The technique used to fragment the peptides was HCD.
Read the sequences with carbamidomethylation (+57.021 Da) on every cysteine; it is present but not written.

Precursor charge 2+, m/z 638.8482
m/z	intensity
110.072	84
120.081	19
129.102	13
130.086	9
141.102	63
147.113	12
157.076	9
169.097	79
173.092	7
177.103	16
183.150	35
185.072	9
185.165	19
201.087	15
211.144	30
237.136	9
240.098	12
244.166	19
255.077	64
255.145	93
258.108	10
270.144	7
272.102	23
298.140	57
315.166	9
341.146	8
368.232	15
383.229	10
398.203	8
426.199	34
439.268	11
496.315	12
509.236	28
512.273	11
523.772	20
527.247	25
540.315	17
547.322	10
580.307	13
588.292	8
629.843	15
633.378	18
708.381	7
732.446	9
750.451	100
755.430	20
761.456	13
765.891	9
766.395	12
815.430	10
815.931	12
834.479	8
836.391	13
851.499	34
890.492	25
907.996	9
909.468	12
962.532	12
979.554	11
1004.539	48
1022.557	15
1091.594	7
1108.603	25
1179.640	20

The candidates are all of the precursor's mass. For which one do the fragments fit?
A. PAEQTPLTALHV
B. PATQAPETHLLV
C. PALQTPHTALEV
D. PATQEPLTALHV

PAEQTPLTALHV, option A.

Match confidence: near certain
Interpreted peaks: 110.072: Imm-H, 141.102: a(2), 169.097: b(2), 173.092: int. TA, 183.150: int. PL-CO, 201.087: int. AE, 211.144: int. PL, 237.136: y(2)-H2O, 240.098: int. EQ-H2O, 255.145: y(2), 258.108: int. EQ, 270.144: a(3), 298.140: b(3), 368.232: y(3), 383.229: int. PLTA, 398.203: a(4), 426.199: b(4), 439.268: y(4), 496.315: int. PLTAL, 509.236: b(5)-H2O, 527.247: b(5), 540.315: y(5), 580.307: b(11)^2, 629.843: p-H2O^2, 732.446: y(7)-H2O, 750.451: y(7), 851.499: y(8), 909.468: b(9), 962.532: y(9)-NH3, 979.554: y(9), 1004.539: b(10)-H2O, 1022.557: b(10), 1108.603: y(10), 1179.640: y(11)